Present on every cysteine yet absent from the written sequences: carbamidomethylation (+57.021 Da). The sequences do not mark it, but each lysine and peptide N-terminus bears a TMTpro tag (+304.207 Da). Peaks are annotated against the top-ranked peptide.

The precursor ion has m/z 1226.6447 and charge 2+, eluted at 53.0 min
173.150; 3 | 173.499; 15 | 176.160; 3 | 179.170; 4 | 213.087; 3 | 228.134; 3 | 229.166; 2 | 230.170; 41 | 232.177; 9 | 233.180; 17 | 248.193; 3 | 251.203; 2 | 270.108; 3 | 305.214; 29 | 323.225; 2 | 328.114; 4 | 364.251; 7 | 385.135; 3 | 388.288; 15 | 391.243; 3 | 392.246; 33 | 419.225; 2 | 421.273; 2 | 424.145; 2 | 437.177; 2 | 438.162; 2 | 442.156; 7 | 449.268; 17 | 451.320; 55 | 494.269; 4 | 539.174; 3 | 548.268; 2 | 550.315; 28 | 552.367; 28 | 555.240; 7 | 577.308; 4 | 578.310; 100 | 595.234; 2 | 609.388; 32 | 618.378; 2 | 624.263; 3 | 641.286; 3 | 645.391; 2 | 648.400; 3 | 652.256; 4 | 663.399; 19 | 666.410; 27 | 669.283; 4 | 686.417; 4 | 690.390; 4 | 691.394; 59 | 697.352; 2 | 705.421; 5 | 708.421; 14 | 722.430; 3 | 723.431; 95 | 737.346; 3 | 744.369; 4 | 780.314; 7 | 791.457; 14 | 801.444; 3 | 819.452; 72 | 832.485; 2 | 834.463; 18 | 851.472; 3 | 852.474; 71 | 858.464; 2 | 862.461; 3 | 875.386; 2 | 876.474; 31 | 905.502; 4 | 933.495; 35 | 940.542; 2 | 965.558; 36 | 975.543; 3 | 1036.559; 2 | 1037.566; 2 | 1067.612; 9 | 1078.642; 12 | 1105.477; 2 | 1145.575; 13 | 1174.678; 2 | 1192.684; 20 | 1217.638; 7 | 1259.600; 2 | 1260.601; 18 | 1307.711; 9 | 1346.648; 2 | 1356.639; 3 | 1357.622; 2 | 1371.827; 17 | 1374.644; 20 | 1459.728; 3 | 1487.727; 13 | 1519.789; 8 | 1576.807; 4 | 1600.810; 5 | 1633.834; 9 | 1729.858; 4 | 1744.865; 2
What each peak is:
451.320: y1 +K
552.367: y2 +T
609.388: y3 +G
666.410: y4 +G
723.431: y5 +G
852.474: y6 +E
965.558: y7 +I
1078.642: y8 +L
1192.684: y9 +N
1307.711: y10 +D
1519.789: y12 +PD
1576.807: y13 +G
1633.834: y14 +G
392.246: b1 +S
449.268: b2 +G
578.310: b3 +E
691.394: b4 +L
819.452: b5 +Q
876.474: b6 +G
933.495: b7 +G
1145.575: b9 +PD
1260.601: b10 +D
1374.644: b11 +N
1487.727: b12 +L
1600.810: b13 +I
1729.858: b14 +E
648.400: y4-H2O
705.421: y5-H2O
834.463: y6-H2O
1174.678: y9-H2O
1744.865: y15-NH3
801.444: b5-H2O
858.464: b6-H2O
1356.639: b11-H2O
1357.622: b11-NH3
364.251: a1
421.273: a2
550.315: a3
663.399: a4
791.457: a5
905.502: a7
1346.648: a11
1459.728: a12
1217.638: precursor-H2O^2+
213.087: int PD
228.134: int NL
270.108: int GPD
328.114: int PDD
385.135: int GPDD
442.156: int PDDN
555.240: int PDDNL
305.214: whole tag
Peptide: SGELQGGPDDNLIEGGGTK, probability 99%
Modified residues: only the fixed ones | Calculated mass: 2451.2738 Da | Mass error: +0.4 ppm | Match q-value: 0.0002 | Protein match: Exocyst complex component 4 (Exoc4, Q62824) | Position in protein: 469-487 | Protein's organism: Rattus norvegicus | Measured neutral mass: 2451.275 Da | Order not fixed by the main ion series: P8-D9

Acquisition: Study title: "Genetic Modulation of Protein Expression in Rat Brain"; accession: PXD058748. The sample was taken from Rattus norvegicus. Recorded for this sample: material: whole brain. Cleaved with trypsin. Mass spectrometer Orbitrap Fusion, fragmentation HCD.